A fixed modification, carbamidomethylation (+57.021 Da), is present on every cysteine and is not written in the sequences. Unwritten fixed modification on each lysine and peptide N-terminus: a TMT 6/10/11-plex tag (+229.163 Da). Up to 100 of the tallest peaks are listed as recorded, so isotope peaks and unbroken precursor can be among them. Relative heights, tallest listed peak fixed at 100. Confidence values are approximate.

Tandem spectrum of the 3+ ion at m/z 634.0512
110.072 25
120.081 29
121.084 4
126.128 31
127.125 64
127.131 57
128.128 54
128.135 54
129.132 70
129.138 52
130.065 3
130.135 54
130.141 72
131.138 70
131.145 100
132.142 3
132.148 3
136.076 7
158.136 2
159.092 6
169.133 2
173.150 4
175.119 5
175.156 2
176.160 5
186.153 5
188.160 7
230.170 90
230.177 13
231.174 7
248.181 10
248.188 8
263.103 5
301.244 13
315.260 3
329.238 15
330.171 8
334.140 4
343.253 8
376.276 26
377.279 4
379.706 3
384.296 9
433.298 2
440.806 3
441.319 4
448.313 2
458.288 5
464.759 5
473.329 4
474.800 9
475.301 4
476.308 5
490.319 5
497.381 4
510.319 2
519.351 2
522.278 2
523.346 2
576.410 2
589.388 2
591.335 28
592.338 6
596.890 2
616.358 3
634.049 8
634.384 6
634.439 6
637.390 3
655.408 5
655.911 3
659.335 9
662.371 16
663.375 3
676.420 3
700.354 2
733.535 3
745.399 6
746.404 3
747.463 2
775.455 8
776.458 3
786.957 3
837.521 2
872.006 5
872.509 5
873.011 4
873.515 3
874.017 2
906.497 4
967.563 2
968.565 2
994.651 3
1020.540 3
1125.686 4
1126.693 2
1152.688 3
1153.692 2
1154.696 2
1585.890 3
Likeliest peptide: VFDAIMNFKK, firm, 99%
Modified residues: only the fixed ones
Chemical formula: C81[13C]12H149N16[15N]3O20S
Mass error: +3.0 ppm
Intensity explained: 78%
Protein's organism: Homo sapiens
Assignments: 131.145 tag reporter | 230.170 cleaved tag | 130.141 tag reporter | 129.132 tag reporter | 131.138 tag reporter | 127.125 tag reporter | 127.131 tag reporter | 130.135 tag reporter | 128.128 tag reporter | 128.135 tag reporter | 129.138 tag reporter | 126.128 tag reporter | 120.081 immonium F | 591.335 b3+ | 376.276 y1+ | 662.371 b4+ | 329.238 b1+ | 301.244 a1+ | 775.455 b5+ | 634.049 precursor+++ | 231.174 cleaved tag isotope | 592.338 b3+ isotope | 634.384 precursor+++ isotope | 476.308 b2+ | 655.408 y7++ | 334.140 int FDA | 906.497 b6+ | 377.279 y1+ isotope | 121.084 immonium F isotope | 1125.686 y5+ | 1020.540 b7+ | 776.458 b5+ isotope | 132.148 tag reporter isotope | 663.375 b4+ isotope | 655.911 y7++ isotope | 994.651 y4+ | 733.535 y2+ | 132.142 tag reporter isotope | 440.806 y3++ | 747.463 a5+ | 1126.693 y5+ isotope | 448.313 a2+

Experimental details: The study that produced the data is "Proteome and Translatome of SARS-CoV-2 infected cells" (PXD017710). The material is from Homo sapiens. Sample details: run type: fraction series; material: cells; fraction: 8. Cleaved with trypsin. Measured on Q Exactive HF (HCD).